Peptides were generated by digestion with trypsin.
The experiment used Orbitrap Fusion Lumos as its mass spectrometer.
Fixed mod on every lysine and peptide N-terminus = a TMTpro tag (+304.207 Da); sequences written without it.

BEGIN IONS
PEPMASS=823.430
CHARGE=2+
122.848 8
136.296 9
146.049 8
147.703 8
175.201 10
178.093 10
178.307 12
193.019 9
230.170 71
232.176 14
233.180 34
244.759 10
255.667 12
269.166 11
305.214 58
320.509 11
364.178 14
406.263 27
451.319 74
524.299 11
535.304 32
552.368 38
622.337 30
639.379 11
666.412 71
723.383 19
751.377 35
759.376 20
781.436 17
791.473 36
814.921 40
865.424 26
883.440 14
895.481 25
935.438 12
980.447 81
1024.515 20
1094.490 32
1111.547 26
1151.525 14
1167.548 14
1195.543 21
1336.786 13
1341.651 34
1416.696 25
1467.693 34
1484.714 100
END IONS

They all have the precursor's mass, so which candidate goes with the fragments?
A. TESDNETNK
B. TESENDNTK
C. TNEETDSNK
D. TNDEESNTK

Choose B, TESENDNTK.

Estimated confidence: 99%
Ions assigned: whole tag at 305.21, b1 at 406.26, y1 at 451.32, b2 at 535.30, y2 at 552.37, b3 at 622.34, y3 at 666.41, a4 at 723.38, b4 at 751.38, y4 at 781.44, precursor-NH3++ at 814.92, b5 at 865.42, y5 at 895.48, b6 at 980.45, y6 at 1024.52, b7 at 1094.49, y7 at 1111.55, a8 at 1167.55, b8 at 1195.54